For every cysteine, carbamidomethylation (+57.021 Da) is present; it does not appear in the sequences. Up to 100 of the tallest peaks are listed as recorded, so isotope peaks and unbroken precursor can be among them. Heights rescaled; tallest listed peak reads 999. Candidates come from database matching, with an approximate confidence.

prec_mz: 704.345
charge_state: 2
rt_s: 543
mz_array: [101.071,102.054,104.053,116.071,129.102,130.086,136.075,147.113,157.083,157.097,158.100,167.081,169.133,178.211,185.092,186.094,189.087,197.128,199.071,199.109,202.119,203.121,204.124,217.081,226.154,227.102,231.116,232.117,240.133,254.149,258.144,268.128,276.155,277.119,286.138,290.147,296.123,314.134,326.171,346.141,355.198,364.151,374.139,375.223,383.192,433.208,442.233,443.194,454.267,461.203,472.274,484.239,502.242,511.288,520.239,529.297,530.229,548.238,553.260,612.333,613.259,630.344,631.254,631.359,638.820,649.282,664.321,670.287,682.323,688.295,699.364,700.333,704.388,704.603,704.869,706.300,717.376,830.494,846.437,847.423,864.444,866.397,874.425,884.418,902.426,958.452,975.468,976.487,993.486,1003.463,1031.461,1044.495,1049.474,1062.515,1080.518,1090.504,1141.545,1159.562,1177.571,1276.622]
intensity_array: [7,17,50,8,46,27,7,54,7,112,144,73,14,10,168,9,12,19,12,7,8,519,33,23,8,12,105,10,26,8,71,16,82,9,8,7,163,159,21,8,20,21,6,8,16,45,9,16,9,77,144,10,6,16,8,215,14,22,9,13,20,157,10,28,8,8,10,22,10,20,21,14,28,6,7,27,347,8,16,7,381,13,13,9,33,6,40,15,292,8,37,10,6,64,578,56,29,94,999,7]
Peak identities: y1 (147.113) | y2 (276.155) | y3 (375.223) | y4 (472.274) | y5 (529.297) | y6 (630.344) | y7 (717.376) | y8 (864.444) | y9 (993.486) | y10 (1080.518) | y11 (1177.571) | y12(2+) (638.820) | b2 (231.116) | y1-H2O (129.102) | y1-NH3 (130.086) | y2-H2O (258.144) | y4-H2O (454.267) | y5-H2O (511.288) | y6-H2O (612.333) | y7-H2O (699.364) | y8-H2O (846.437) | y8-NH3 (847.423) | y9-H2O (975.468) | y10-H2O (1062.515) | y11-H2O (1159.562) | a2 (203.121) | internal PS-CO (157.097) | internal PS-H2O (167.081) | internal VP-CO (169.133) | internal PS (185.092) | internal ST (189.087) | internal VP (197.128) | internal SE-H2O (199.071) | internal SE (217.081) | internal GPV (254.149) | internal EF (277.119) | internal PSE-H2O (296.123) | internal PSE (314.134) | internal PVE (326.171) | internal SEF-H2O (346.141) | internal TGPV (355.198) | internal SEF (364.151) | internal GPVE (383.192) | internal PSEF (461.203) | internal PSEFS (548.238) | internal PSEFST (649.282) | imm E (102.054) | imm M (104.053) | internal PS isotope (186.094) | a2 isotope (204.124) | b2 isotope (232.117)
Best hit: MVPSEFSTGPVEK
Conf.: 99%
Share of listed intensity explained: 86%; Cleavages seen: 12 of 12; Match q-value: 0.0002; Residues whose order the peaks leave open: none

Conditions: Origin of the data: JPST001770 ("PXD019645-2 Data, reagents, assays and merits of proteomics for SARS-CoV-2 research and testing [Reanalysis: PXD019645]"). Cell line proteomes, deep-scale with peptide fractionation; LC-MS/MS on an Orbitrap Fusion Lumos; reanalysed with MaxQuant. The protease here was trypsin. Data acquired on Orbitrap Fusion Lumos.